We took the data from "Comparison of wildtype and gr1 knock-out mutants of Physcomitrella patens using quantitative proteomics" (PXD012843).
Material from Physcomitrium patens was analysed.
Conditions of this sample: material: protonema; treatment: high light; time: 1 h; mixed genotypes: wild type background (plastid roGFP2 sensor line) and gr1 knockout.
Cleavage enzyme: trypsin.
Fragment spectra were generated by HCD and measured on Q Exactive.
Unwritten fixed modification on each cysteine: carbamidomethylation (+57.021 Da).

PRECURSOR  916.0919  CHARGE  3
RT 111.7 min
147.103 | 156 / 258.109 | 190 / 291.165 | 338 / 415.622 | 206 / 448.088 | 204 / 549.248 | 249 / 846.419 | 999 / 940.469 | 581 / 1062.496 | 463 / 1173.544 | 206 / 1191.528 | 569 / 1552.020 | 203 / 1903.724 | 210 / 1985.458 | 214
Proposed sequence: APAVDQTSAVQEDSGVEDTPTVEEGSK
Confidence: about even, 60%
Fragment annotation: y3 at 291.165, y5 at 549.248, y8 at 846.419, y10 at 1062.496, y11 at 1191.528, b10 at 940.469, QE internal at 258.109